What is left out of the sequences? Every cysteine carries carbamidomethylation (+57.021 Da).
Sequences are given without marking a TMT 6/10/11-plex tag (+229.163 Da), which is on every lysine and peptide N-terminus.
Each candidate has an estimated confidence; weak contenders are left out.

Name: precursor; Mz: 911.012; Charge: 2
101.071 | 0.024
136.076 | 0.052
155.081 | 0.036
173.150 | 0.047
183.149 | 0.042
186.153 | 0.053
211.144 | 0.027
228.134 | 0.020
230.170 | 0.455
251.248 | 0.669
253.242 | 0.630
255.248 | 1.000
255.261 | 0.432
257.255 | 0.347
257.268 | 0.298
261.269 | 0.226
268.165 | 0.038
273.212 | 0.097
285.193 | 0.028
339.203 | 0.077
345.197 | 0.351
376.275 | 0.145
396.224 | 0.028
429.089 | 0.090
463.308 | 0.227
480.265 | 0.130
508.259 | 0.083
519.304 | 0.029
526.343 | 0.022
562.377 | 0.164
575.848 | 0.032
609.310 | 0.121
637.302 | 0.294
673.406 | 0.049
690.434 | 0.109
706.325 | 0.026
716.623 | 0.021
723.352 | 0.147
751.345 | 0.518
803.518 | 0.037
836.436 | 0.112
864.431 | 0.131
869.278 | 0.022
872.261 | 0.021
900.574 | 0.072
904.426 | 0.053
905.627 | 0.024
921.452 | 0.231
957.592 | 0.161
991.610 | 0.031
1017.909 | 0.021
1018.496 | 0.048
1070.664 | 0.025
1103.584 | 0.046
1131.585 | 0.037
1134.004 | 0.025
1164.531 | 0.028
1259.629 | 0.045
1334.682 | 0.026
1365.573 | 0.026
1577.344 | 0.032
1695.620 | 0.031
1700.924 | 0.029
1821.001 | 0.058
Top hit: DYENLGPLQVSK
How sure: 99%
Monoisotopic mass: 1820.0086 Da | Intensity explained: 46% | Source protein: Electron transfer flavoprotein subunit beta (A0A3Q2DAM2) | Residues: 94-105 | Order not fixed by the main ion series: none
Peaks accounted for: 751.345 [b4]; 230.170 [tag ion]; 345.197 [b1]; 637.302 [b3]; 921.452 [b6]; 463.308 [y2]; 562.377 [y3]; 957.592 [y7]; 723.352 [a4]; 376.275 [y1]; 864.431 [b5]; 480.265 [a2]; 609.310 [a3]; 836.436 [a5]; 690.434 [y4]; 508.259 [b2]; 339.203 [internal-PLQ]; 900.574 [y6]; 904.426 [b6-NH3]; 136.076 [imm(Y)]; 673.406 [y4-NH3]; 1018.496 [b7]; 268.165 [internal-LGP]; 1131.585 [b8]; 803.518 [y5]; 396.224 [internal-GPLQ]; 1070.664 [y8]; 101.071 [imm(Q)]

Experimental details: The sample comes from Cyprinodon variegatus. Sample conditions: run type: fraction series; material: liver; sex: male; TMT mix: 5 ethinyl estradiol 100 ng/L pools and 5 solvent control (DMSO) pools; time: 7 days exposure. The protein sample was treated with trypsin for digestion. Measured on LTQ Orbitrap Elite.